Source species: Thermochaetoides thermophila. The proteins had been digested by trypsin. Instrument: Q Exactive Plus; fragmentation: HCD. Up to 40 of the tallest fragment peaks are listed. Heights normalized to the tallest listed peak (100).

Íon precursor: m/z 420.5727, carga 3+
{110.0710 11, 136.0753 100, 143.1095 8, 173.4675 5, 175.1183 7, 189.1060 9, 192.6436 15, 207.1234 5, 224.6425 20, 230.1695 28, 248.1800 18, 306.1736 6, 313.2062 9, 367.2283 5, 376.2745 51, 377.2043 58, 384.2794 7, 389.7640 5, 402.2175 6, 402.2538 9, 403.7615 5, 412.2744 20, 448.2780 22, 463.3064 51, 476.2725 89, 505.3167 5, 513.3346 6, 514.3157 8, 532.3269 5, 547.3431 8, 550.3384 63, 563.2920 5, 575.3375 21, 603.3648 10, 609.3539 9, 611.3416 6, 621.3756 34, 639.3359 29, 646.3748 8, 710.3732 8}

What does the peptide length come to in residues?
7 residues.

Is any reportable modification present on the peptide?
Yes, modified as follows: a TMT 6/10/11-plex tag on the N-terminus, oxidation on M1 and a TMT 6/10/11-plex tag on K7.

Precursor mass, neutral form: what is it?
That works out to 1258.696 Da: (m/z − 1.00728) × 3.

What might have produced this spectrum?
[TMT6plex]-M[Oxidation]VYASSK[TMT6plex]
ID confidence: very high

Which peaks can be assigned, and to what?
[(136.0753, "immonium Y"), (230.1695, "tag ion"), (376.2745, "y(1)"), (377.2043, "b(1)"), (412.2744, "b(2)-CH4SO"), (448.2780, "a(2)"), (463.3064, "y(2)"), (476.2725, "b(2)"), (532.3269, "y(3)-H2O"), (550.3384, "y(3)"), (575.3375, "b(3)-CH4SO"), (603.3648, "y(4)-H2O"), (611.3416, "a(3)"), (621.3756, "y(4)"), (639.3359, "b(3)"), (646.3748, "b(4)-CH4SO"), (710.3732, "b(4)")]

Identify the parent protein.
Cofilin (CTHT_0006070, G0RYB2, Chaetomium thermophilum), residues 111 to 117.

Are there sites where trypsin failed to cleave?
Missed cleavages: none.